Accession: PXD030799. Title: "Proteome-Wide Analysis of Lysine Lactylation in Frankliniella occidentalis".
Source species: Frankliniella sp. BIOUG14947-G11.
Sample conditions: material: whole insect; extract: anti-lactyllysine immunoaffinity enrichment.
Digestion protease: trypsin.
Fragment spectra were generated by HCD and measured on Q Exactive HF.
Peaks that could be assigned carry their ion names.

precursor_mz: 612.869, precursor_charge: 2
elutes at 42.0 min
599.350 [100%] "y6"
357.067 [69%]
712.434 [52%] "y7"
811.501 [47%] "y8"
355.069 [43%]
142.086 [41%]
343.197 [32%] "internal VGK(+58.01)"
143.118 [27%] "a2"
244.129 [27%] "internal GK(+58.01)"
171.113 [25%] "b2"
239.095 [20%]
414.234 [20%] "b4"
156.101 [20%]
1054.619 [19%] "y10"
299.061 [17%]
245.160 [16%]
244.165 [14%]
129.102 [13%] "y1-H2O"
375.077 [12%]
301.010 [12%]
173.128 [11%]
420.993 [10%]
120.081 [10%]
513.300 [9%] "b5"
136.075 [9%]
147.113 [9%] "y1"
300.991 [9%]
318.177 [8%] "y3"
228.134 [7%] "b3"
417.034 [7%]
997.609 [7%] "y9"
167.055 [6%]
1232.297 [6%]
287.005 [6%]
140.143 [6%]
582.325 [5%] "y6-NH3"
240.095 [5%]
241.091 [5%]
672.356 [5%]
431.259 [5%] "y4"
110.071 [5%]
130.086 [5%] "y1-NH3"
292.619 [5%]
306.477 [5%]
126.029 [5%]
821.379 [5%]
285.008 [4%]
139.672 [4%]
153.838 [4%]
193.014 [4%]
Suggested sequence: AVGK(+58.01)VIPALNGK, probability 75%